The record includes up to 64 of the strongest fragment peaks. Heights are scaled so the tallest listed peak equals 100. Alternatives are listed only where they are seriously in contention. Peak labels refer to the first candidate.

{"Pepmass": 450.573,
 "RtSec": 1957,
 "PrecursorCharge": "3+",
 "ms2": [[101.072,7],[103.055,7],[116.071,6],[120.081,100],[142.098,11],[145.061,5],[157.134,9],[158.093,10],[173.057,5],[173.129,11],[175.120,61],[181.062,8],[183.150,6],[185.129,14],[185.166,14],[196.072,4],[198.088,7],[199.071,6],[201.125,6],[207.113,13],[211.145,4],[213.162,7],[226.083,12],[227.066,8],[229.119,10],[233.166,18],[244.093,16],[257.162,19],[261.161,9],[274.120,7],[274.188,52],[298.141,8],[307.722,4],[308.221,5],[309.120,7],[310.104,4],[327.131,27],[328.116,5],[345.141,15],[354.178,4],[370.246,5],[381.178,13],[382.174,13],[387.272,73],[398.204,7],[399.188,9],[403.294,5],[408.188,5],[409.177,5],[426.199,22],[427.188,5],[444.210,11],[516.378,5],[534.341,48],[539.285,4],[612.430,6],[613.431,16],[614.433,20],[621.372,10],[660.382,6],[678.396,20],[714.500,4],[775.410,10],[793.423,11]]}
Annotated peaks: 175.120 = y1, 274.188 = y2, 387.272 = y3, 534.341 = y4, 621.372 = y5, 678.396 = y6, 793.423 = y7, 244.093 = b2, 345.141 = b3, 444.210 = b4, 158.093 = y1-NH3, 257.162 = y2-NH3, 370.246 = y3-NH3, 660.382 = y6-H2O, 775.410 = y7-H2O, 226.083 = b2-H2O, 227.066 = b2-NH3, 327.131 = b3-H2O, 328.116 = b3-NH3, 426.199 = b4-H2O, 427.188 = b4-NH3, 539.285 = b5-H2O, 101.072 = a1, 145.061 = int(GS), 173.057 = int(DG), 173.129 = int(TV-CO), 185.166 = int(VI-CO), 201.125 = int(TV), 213.162 = int(VI), 229.119 = int(ID), 233.166 = int(FI-CO), 261.161 = int(FI), 120.081 = immonium F
First choice: QDTVIDGSFIVR (prob. 50%) or QDTVLDGSFIVR (prob. 50%)
Leucine and isoleucine cannot be told apart here.
Measured neutral mass: 1348.697 Da

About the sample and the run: Species of origin: Homo sapiens. The digesting enzyme was trypsin. Instrument: Q Exactive, HCD.